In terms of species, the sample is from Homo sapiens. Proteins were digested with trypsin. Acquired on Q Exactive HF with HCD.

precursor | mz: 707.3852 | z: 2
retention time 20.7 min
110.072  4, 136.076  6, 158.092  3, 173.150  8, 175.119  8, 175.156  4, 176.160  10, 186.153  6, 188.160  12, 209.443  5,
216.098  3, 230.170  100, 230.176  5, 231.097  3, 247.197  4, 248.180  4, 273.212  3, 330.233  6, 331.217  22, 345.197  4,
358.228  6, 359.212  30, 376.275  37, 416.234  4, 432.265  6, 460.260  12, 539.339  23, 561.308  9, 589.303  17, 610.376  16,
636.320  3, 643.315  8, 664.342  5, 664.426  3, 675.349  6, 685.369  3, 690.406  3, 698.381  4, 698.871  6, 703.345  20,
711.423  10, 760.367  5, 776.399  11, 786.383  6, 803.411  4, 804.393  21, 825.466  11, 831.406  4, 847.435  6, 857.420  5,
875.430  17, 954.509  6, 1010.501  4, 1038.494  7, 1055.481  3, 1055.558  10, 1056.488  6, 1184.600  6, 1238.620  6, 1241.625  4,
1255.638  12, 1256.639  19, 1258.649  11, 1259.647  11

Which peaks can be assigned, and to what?
* 376.28 = y1
* 539.34 = y2
* 610.38 = y3
* 711.42 = y4
* 825.47 = y5
* 954.51 = y6
* 1055.56 = y7
* 359.21 = b1
* 460.26 = b2
* 589.30 = b3
* 703.35 = b4
* 804.39 = b5
* 875.43 = b6
* 1038.49 = b7
* 786.38 = b5-H2O
* 857.42 = b6-H2O
* 331.22 = a1
* 432.27 = a2
* 561.31 = a3
* 675.35 = a4
* 776.40 = a5
* 847.44 = a6
* 1010.50 = a7
* 698.38 = precursor-H2O++
* 698.87 = precursor-NH3++
* 216.10 = NT internal
* 231.10 = TE internal
* 136.08 = immonium Y
* 230.17 = whole tag

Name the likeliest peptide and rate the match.
[+229.1629]-ETENTAYK[+229.1629]
Confidence: confident, 99%
Competing matches: none close

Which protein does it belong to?
WD repeat-containing protein 44 (WDR44, Q5JSH3), residues 38 to 45.

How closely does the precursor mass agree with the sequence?
The calculated value is m/z 707.3849, and the resulting error is +0.4 ppm.